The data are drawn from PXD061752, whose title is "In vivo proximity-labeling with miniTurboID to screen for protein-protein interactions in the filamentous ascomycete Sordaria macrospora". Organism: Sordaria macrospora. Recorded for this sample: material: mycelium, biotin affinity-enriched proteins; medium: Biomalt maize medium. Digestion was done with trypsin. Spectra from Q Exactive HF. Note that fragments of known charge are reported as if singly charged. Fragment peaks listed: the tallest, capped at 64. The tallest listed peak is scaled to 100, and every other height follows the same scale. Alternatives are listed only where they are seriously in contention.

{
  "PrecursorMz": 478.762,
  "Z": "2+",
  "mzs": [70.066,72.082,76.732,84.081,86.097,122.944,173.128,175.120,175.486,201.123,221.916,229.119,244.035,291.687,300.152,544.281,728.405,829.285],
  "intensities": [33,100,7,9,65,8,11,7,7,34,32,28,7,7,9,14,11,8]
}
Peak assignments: {"y1 +R": 175.120, "y5": 544.281, "y7 +AL": 728.405, "b2 +VE": 229.119, "b3 +A": 300.152, "a2": 201.123, "imm(P)": 70.066, "imm(V)": 72.082, "imm(L/I)": 86.097}
First choice: VEALGSPQR
Conf.: good
Also possible: none
Mods: none
Formula: C40H69N13O14
Calculated mass: 955.5087 Da
Matched intensity: 76%
Backbone bonds with an ion: 4 of 8
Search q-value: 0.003
From protein: V-type proton ATPase catalytic subunit A (SMACR_07533, A0A8S8ZUJ3)
Position in protein: 611-619
Observed mass: 955.509 Da